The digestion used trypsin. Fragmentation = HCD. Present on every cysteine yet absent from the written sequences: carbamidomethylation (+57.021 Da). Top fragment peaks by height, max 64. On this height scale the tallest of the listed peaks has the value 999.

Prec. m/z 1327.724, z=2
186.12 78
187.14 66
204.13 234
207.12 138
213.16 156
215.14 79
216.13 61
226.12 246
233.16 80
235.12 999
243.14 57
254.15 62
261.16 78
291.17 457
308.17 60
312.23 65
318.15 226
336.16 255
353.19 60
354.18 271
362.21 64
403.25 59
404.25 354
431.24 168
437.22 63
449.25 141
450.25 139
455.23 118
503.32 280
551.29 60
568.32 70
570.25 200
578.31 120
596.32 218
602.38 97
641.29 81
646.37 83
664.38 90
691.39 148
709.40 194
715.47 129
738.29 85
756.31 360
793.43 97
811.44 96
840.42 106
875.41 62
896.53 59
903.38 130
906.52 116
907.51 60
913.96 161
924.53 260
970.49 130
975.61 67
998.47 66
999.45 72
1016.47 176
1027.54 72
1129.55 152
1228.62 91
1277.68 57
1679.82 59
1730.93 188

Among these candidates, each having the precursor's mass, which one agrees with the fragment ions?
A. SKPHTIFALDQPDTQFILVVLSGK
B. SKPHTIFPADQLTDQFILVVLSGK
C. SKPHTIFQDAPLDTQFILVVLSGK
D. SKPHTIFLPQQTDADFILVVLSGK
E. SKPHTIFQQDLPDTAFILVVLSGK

D
Count the b and y ions that match: 16 for A, 16 for B, 16 for C, 19 for D and 16 for E.

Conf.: probable
Interpreted peaks: 186.12 [y2-H2O], 204.13 [y2], 216.13 [b2], 291.17 [y3], 312.23 [int LVV], 318.15 [int PHT-H2O], 336.16 [int PHT], 354.18 [int PQQ], 362.21 [int TIF], 404.25 [y4], 449.25 [int PHTI], 450.25 [b4], 455.23 [int PQQT], 503.32 [y5], 551.29 [b5], 570.25 [int PQQTD], 596.32 [int PHTIF], 602.38 [y6], 641.29 [int PQQTDA], 646.37 [b6-H2O], 664.38 [b6], 709.40 [int PHTIFL], 715.47 [y7], 793.43 [b7-H2O], 811.44 [b7], 840.42 [b15++], 896.53 [a8], 906.52 [b8-H2O], 907.51 [b8-NH3], 913.96 [b16++], 924.53 [b8], 970.49 [b17++], 975.61 [y9], 1277.68 [b11], 1679.82 [b15], 1730.93 [y16]